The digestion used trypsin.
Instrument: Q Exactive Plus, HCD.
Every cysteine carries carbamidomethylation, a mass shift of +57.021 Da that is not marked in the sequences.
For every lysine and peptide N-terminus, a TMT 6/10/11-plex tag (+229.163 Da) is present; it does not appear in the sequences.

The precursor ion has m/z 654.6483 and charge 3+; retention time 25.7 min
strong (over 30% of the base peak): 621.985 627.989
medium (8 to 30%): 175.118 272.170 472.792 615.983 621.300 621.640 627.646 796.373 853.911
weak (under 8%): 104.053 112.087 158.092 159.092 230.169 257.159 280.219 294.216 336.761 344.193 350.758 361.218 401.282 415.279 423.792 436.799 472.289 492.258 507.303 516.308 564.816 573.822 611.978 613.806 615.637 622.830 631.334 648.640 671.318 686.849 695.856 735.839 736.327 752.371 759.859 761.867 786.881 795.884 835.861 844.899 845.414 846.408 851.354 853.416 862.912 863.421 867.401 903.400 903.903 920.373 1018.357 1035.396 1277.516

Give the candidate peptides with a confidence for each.
1. KIEDS[+79.9663]DDEMSVR, probability 0.99

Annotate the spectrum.
m/z 621.985: p-H3PO4³⁺
m/z 472.792: b4²⁺
m/z 175.118: y1
m/z 621.300: y5
m/z 686.849: b8-H3PO4²⁺
m/z 415.279: b3²⁺
m/z 294.216: b1²⁺
m/z 736.327: y6
m/z 564.816: b6-H3PO4²⁺
m/z 648.640: p-H2O³⁺
m/z 492.258: y4
m/z 507.303: b5-H3PO4²⁺
m/z 795.884: b10-H3PO4²⁺
m/z 920.373: y8-H3PO4
m/z 230.169: tag ion
m/z 350.758: b2²⁺
m/z 752.371: b9-H3PO4²⁺
m/z 671.318: b7²⁺
m/z 735.839: b8²⁺
m/z 845.414: b11-H3PO4²⁺
m/z 158.092: y1-NH3
m/z 112.087: immonium R-NH3
m/z 361.218: y3
m/z 851.354: y7
m/z 835.861: b10-H2O²⁺
m/z 257.159: y2-NH3
m/z 1035.396: y9-H3PO4
m/z 344.193: y3-NH3
m/z 613.806: b6²⁺
m/z 1277.516: y11-H3PO4
m/z 1018.357: y8
m/z 104.053: immonium M

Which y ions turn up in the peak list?
y1, y3, y4, y5, y6, y7 and y8.

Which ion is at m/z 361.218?
The signal at m/z 361.218 corresponds to y3, namely the last 3 residues (SVR), charge 1+.

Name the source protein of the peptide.
M-phase phosphoprotein 8 (mphosph8, B0S768), residues 119 to 130.